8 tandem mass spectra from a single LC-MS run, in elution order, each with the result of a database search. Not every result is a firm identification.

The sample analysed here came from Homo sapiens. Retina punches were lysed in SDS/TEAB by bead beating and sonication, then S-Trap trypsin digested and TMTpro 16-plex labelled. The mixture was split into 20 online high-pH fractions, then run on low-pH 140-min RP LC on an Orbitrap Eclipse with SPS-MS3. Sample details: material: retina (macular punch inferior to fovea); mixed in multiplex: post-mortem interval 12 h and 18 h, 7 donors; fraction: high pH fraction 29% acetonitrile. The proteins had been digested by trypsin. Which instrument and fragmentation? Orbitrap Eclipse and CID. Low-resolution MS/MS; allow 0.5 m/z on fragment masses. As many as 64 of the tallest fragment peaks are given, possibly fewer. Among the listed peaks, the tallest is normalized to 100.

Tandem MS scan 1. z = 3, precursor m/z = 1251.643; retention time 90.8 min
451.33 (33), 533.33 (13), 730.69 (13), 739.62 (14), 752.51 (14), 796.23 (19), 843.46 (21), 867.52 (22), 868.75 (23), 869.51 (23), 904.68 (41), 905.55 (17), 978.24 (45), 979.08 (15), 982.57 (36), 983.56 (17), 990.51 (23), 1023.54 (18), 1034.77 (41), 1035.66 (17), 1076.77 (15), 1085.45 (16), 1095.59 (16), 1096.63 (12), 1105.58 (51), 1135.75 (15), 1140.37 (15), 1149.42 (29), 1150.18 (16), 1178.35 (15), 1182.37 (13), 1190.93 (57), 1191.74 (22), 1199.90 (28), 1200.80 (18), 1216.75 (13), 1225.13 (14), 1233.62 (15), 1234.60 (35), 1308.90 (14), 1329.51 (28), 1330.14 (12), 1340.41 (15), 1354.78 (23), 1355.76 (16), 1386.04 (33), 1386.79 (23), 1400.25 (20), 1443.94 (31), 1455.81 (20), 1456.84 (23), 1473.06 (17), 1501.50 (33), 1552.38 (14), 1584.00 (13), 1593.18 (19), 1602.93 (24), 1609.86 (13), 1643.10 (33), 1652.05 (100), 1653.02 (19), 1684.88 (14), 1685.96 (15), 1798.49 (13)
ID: (+304.21)-GQFHEFQ(+0.98)ESTIGAAFLTQTVC(+57.02)LDDTTVK(+304.21) [40%]; alternatively (+304.21)-GQFHEFQESTIGAAFLTQTVC(+57.02)LDDTTVK(+304.21) selected as M+1 [20%]; alternatively (+304.21)-GQ(+0.98)FHEFQESTIGAAFLTQTVC(+57.02)LDDTTVK(+304.21) [15%]; alternatively (+304.21)-GQFHEFQESTIGAAFLTQ(+0.98)TVC(+57.02)LDDTTVK(+304.21) [5%]
Fragment matches (top candidate): 1652.05 -> b27^2+ | 978.24 -> b15^2+ | 1034.77 -> b16^2+ | 904.68 -> b14^2+ | 982.57 -> y6 | 451.33 -> y1 | 1386.04 -> b22^2+ | 1643.10 -> b27-H2O^2+ | 1501.50 -> b24^2+ | 1443.94 -> b23^2+ | 1149.42 -> b18^2+ | 1329.51 -> b21^2+ | 869.51 -> b13^2+ | 1354.78 -> y9 | 867.52 -> y5 | 1455.81 -> y10 | 983.56 -> y6 isotope | 1355.76 -> y9 isotope | 1095.59 -> y7 | 1085.45 -> b17^2+ | 1076.77 -> b17-H2O^2+ | 1685.96 -> y12 isotope | 1684.88 -> y12 | 752.51 -> y4 | 533.33 -> y2-NH3 | 1584.00 -> y11 | 1609.86 -> b11 | 1096.63 -> y7 isotope

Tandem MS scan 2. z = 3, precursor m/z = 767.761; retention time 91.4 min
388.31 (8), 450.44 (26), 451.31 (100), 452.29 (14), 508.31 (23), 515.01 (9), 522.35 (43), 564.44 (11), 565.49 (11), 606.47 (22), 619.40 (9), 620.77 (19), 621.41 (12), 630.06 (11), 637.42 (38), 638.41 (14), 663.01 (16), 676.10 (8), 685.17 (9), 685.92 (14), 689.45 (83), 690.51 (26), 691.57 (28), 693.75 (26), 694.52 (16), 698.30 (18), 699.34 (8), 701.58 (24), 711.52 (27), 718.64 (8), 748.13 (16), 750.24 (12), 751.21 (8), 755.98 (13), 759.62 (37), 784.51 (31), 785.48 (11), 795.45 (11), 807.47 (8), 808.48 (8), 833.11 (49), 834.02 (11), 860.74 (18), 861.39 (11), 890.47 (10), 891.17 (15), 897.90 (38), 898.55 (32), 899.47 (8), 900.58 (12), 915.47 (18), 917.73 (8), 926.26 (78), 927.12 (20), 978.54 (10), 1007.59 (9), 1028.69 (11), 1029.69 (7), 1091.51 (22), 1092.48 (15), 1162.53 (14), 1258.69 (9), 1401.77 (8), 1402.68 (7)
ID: (+304.21)-ALTVPELTQ(+0.98)QMFDAK(+304.21) [90%]
Fragment matches: 451.31 -> y1 | 689.45 -> b4 | 926.26 -> b14^2+ | 833.11 -> b12^2+ | 522.35 -> y2 | 637.42 -> y3 | 759.62 -> b11^2+ | 784.51 -> y4 | 693.75 -> y9^2+ or b10^2+ | 690.51 -> b4 isotope | 915.47 -> y5 | 452.29 -> y1 isotope | 638.41 -> y3 isotope | 565.49 -> b8^2+ | 785.48 -> y4 isotope | 630.06 -> b9^2+ | 1028.69 -> b7 | 890.47 -> b13^2+ | 1258.69 -> b9 | 619.40 -> y3-H2O | 515.01 -> b7^2+ | 1029.69 -> b7 isotope

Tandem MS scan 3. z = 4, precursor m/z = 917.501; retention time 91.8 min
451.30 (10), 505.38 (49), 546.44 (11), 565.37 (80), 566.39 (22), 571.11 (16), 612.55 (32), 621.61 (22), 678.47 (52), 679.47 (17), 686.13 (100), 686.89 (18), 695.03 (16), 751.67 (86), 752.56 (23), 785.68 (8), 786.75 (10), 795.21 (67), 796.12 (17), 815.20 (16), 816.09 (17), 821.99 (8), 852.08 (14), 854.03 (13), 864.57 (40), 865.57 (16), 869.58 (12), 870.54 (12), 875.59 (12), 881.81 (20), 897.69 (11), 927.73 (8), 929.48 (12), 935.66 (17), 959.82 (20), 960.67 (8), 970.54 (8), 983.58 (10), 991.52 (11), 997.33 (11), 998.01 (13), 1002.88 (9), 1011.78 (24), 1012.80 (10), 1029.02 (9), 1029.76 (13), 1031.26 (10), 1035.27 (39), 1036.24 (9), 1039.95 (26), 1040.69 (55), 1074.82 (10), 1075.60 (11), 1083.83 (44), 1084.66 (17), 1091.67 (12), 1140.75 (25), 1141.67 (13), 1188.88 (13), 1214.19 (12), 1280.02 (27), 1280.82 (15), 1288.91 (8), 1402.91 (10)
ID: (+304.21)-TVPPAVTGITFLSGGQSEEEASINLN(+0.98)AINK(+304.21) [60%]; alternatively (+304.21)-TVPPAVTGITFLSGGQSEEEASINLNAIN(+0.98)K(+304.21) [15%]; alternatively (+304.21)-TVPPAVTGITFLSGGQSEEEASIN(+0.98)LNAINK(+304.21) [5%]
Positional isomers that this scan does not fully resolve.
Fragment matches (top candidate): 751.67 -> b12^2+ | 565.37 -> y2 | 795.21 -> b13^2+ | 678.47 -> y3 | 505.38 -> b2 | 1083.83 -> y18^2+ | 864.57 -> y5 | 1039.95 -> y17^2+ | 1140.75 -> b9 | 1011.78 -> y16^2+ | 566.39 -> y2 isotope | 959.82 -> b17^2+ | 679.47 -> y3 isotope | 865.57 -> y5 isotope | 852.08 -> b15^2+ | 1141.67 -> b9 isotope | 1188.88 -> b21^2+ | 869.58 -> b6 | 875.59 -> y13^2+ | 1091.67 -> y7 | 546.44 -> y7^2+ | 451.30 -> y1 | 1031.26 -> y17-H2O^2+ | 1288.91 -> b23^2+ | 970.54 -> b7

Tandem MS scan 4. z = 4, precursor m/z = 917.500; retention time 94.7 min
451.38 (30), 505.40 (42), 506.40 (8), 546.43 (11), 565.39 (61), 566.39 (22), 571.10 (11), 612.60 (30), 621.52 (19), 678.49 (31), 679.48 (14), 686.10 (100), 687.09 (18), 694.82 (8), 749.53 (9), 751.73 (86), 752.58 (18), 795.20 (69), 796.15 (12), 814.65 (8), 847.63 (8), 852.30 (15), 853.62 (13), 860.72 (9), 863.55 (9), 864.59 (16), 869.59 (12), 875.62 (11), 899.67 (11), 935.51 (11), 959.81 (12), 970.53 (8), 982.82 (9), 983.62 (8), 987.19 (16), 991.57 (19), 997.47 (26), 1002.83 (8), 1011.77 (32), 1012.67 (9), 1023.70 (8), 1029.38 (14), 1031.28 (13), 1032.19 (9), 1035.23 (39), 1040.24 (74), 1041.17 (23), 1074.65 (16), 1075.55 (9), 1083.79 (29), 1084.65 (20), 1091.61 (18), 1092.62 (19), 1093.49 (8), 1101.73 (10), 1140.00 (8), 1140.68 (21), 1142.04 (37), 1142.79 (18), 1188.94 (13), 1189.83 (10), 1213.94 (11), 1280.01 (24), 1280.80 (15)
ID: (+304.21)-TVPPAVTGITFLSGGQSEEEASINLN(+0.98)AINK(+304.21) [70%]; alternatively (+304.21)-TVPPAVTGITFLSGGQSEEEASIN(+0.98)LNAINK(+304.21) [25%]
Positional isomers that this scan does not fully resolve.
Fragment matches (top candidate): 751.73 -> b12^2+ | 1040.24 -> y17^2+ | 795.20 -> b13^2+ | 565.39 -> y2 | 505.40 -> b2 | 1011.77 -> y16^2+ | 678.49 -> y3 | 451.38 -> y1 | 1083.79 -> y18^2+ | 566.39 -> y2 isotope | 1140.68 -> b9 | 1091.61 -> y7 | 1074.65 -> y7-NH3 or y18-H2O^2+ | 864.59 -> y5 | 852.30 -> b15^2+ | 679.48 -> y3 isotope | 1188.94 -> b21^2+ | 869.59 -> b6 | 959.81 -> b17^2+ | 1213.94 -> y20^2+ | 546.43 -> y7^2+ | 875.62 -> y13^2+ | 749.53 -> y4 | 506.40 -> b2 isotope | 970.53 -> b7 | 847.63 -> y5-NH3

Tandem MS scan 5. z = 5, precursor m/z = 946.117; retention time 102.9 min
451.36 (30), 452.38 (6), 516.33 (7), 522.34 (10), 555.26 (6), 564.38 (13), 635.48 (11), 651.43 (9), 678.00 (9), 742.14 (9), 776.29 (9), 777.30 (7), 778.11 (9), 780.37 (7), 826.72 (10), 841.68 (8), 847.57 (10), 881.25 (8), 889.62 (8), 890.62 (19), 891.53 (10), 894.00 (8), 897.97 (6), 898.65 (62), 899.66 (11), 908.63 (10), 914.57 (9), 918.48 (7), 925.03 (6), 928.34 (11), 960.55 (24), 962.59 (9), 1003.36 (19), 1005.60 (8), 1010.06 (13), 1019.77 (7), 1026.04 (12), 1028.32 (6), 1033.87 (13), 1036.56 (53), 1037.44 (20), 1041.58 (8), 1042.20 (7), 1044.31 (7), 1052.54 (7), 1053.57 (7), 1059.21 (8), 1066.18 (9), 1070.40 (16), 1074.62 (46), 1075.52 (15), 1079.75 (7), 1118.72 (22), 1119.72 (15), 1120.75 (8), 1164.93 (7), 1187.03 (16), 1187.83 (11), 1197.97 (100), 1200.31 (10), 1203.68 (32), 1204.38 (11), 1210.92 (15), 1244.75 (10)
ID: (+304.21)-VHEEEIAELQAQIQYAQISVEM(+15.99)DVTK(+304.21)PDLSAALK(+304.21) selected as M+1 [85%]
Fragment matches: 1203.68 -> b26^3+ | 451.36 -> y1 | 1118.72 -> y8 | 1119.72 -> y8 isotope | 564.38 -> y2 | 635.48 -> y3 | 826.72 -> y10^2+ | 678.00 -> b9^2+ | 742.14 -> b10^2+ | 1041.58 -> b6 | 889.62 -> y6-NH3 | 841.68 -> b12^2+ | 1164.93 -> y16^2+ | 452.38 -> y1 isotope | 897.97 -> b13^2+

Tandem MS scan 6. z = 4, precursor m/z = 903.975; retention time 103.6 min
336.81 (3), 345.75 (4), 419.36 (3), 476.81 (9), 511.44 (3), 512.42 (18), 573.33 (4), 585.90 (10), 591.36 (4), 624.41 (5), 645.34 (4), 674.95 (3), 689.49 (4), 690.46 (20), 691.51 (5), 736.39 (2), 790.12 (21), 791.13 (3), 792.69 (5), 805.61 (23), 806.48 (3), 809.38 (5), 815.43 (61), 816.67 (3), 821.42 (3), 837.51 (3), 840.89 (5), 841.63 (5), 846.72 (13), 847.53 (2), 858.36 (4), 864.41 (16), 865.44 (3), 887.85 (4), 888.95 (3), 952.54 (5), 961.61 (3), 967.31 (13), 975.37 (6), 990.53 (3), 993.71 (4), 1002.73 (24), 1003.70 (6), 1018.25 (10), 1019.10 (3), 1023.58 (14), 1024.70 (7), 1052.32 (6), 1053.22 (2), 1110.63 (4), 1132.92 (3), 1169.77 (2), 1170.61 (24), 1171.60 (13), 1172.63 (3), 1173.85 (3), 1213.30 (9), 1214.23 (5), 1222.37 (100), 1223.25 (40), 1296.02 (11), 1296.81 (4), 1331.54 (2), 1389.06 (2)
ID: (+304.21)-GAGTVFDAFPDQVAIQLN(+0.98)DTHPALAIPELMR [90%]
Fragment matches: 1222.37 -> y22^2+ | 815.43 -> y22^3+ | 1002.73 -> y18^2+ | 1170.61 -> b9 | 805.61 -> b13^2+ | 790.12 -> y14^2+ | 690.46 -> b5 | 512.42 -> b8^2+ | 864.41 -> y23^3+ | 1023.58 -> b8 | 1171.60 -> b9 isotope | 846.72 -> y15^2+ | 967.31 -> y17^2+ | 1296.02 -> y23^2+ | 1018.25 -> b17^2+ | 585.90 -> b9^2+ | 1213.30 -> y22-H2O^2+ | 476.81 -> b7^2+ | 1024.70 -> b8 isotope | 1052.32 -> y19^2+ | 952.54 -> b7 | 624.41 -> y11^2+ | 691.51 -> b5 isotope | 591.36 -> b4 | 645.34 -> y5 | 1110.63 -> y10 | 573.33 -> b4-H2O | 674.95 -> y12^2+ | 961.61 -> b16^2+ | 1173.85 -> y21^2+ | 837.51 -> b6 | 419.36 -> y3

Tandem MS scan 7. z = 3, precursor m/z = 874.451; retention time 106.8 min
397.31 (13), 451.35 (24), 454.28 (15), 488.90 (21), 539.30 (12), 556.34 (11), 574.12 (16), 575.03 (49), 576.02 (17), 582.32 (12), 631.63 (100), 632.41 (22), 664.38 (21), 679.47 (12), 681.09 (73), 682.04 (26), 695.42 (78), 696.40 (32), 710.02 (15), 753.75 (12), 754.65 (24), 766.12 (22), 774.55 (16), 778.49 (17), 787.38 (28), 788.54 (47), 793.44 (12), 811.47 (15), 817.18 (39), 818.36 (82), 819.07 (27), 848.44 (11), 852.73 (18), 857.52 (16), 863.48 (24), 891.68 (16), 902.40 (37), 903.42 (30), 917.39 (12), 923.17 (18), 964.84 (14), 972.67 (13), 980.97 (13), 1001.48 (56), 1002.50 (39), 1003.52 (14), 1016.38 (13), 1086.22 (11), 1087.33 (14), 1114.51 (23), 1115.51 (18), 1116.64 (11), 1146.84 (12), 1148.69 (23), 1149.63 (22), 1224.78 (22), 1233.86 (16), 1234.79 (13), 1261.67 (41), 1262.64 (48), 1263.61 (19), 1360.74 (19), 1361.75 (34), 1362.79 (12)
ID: (+304.21)-NYLPAIN(+0.98)GIVFLVDC(+57.02)ADHER [85%]
Fragment matches: 631.63 -> y10^2+ | 695.42 -> b3 | 681.09 -> b10^2+ or y11^2+ | 1001.48 -> y8 | 575.03 -> b8^2+ | 1261.67 -> y10 or b9 | 1002.50 -> y8 isotope | 902.40 -> y7 | 696.40 -> b3 isotope | 787.38 -> y6 | 754.65 -> b11^2+ | 863.48 -> b5 | 1114.51 -> y9 | 1148.69 -> b8 | 766.12 -> y13^2+ | 1360.74 -> y11 or b10 | 1115.51 -> y9 isotope | 774.55 -> b4-H2O | 539.30 -> y4-NH3 | 582.32 -> b2 | 556.34 -> y4

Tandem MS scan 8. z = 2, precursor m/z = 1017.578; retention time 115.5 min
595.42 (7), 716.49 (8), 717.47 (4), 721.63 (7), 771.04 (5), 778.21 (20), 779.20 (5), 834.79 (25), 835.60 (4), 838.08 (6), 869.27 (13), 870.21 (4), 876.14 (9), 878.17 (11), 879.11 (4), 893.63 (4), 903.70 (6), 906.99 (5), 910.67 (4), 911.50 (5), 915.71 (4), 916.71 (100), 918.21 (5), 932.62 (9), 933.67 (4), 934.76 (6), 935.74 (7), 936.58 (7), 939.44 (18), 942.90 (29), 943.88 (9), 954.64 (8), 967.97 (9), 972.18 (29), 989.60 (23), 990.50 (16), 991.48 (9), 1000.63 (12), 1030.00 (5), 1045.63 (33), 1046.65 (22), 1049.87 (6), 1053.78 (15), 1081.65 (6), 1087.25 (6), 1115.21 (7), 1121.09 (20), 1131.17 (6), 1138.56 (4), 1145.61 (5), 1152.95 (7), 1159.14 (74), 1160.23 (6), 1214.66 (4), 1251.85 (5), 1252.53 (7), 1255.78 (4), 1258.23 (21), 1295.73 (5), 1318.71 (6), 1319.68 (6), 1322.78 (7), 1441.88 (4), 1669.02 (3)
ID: (+304.21)-GIAAVTDIPLGEIISFN [70%]
Fragment matches: 1045.63 -> b8 | 989.60 -> y9 | 1046.65 -> b8 isotope | 990.50 -> y9 isotope | 932.62 -> b7 | 716.49 -> b5 | 1318.71 -> y12 | 717.47 -> b5 isotope | 933.67 -> b7 isotope | 1255.78 -> b10 | 1441.88 -> b12